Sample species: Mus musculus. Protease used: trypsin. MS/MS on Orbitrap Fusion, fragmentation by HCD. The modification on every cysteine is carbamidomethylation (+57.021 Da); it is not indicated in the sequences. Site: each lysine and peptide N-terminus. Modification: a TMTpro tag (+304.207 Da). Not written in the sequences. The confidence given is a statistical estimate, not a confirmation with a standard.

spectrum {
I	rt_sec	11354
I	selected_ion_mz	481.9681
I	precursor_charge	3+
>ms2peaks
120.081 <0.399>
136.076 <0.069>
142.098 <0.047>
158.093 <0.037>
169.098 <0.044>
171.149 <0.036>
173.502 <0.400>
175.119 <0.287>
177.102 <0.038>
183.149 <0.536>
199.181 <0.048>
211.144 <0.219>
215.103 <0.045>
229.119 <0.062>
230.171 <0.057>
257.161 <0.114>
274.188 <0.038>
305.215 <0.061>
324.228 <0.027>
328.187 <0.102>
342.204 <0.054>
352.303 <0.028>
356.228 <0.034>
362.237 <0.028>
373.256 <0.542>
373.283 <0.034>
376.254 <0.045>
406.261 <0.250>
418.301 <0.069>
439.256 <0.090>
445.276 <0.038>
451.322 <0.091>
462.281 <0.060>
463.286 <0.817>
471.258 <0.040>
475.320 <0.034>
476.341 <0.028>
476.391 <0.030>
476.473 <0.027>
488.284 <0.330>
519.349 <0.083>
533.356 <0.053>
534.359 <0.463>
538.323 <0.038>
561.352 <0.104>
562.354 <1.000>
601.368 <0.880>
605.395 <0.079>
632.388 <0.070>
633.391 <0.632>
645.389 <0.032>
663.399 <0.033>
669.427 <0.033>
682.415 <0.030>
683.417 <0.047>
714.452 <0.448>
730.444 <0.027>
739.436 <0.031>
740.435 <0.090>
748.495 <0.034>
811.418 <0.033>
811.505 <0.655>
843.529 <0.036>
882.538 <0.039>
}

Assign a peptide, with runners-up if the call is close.
TGVAPIIDVVR
Certainty: 0.99

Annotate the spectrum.
158.093 = y1-NH3, 169.098 = int(AP), 175.119 = y1, 183.149 = int(PI-CO), 211.144 = int(PI), 215.103 = int(DV), 229.119 = int(ID), 257.161 = y2-NH3, 274.188 = y2, 305.215 = cleaved tag, 324.228 = int(PII), 328.187 = int(IDV), 342.204 = int(IID), 356.228 = y3-NH3, 373.256 = y3, 406.261 = b1, 439.256 = int(PIID), 445.276 = b2-H2O, 463.286 = b2, 471.258 = y4-NH3, 488.284 = y4, 534.359 = a3, 538.323 = int(PIIDV), 562.354 = b3, 601.368 = y5, 605.395 = a4, 633.391 = b4, 714.452 = y6, 730.444 = b5, 811.505 = y7, 843.529 = b6, 882.538 = y8

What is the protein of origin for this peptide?
Large ribosomal subunit protein uL15 (Rpl27a, P14115), residues 95 to 105.

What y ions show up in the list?
y1, y2, y3, y4, y5, y6, y7 and y8.

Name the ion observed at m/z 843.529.
m/z: 843.529 | Ion: b6 | Description: the first 6 residues (TGVAPI), charge 1+